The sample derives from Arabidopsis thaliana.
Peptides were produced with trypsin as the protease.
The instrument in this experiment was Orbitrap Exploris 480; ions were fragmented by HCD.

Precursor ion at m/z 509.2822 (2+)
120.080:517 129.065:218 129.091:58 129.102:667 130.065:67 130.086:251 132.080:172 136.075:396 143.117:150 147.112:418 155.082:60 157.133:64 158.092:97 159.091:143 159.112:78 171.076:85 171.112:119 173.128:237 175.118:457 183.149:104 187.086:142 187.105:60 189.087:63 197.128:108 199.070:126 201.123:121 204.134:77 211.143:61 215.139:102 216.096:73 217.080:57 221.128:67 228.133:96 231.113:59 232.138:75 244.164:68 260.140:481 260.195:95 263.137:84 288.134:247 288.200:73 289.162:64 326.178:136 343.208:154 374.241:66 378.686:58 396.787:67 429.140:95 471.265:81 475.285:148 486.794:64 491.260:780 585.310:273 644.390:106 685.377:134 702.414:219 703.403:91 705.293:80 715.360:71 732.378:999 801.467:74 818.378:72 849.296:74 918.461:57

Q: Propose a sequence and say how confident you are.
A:
* ESVNLTNLK, secure

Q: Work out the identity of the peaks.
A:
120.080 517 ?
129.065 218 ?
129.091 58 ?
129.102 667 y1-H2O
130.065 67 ?
130.086 251 y1-NH3
132.080 172 ?
136.075 396 ?
143.117 150 ?
147.112 418 y1
155.082 60 ?
157.133 64 ?
158.092 97 ?
159.091 143 ?
159.112 78 ?
171.076 85 ?
171.112 119 ?
173.128 237 ?
175.118 457 ?
183.149 104 ?
187.086 142 ?
187.105 60 ?
189.087 63 a2
197.128 108 ?
199.070 126 b2-H2O
201.123 121 ?
204.134 77 ?
211.143 61 ?
215.139 102 ?
216.096 73 ?
217.080 57 b2
221.128 67 ?
228.133 96 ?
231.113 59 ?
232.138 75 ?
244.164 68 ?
260.140 481 ?
260.195 95 y2
263.137 84 ?
288.134 247 ?
288.200 73 ?
289.162 64 ?
326.178 136 ?
343.208 154 ?
374.241 66 y3
378.686 58 ?
396.787 67 ?
429.140 95 ?
471.265 81 ?
475.285 148 y4
486.794 64 ?
491.260 780 ?
585.310 273 ?
644.390 106 ?
685.377 134 y6-NH3
702.414 219 y6
703.403 91 ?
705.293 80 ?
715.360 71 ?
732.378 999 ?
801.467 74 y7
818.378 72 ?
849.296 74 ?
918.461 57 ?

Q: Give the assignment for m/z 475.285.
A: m/z 475.285 is y4: the last 4 residues (TNLK), charge 1+.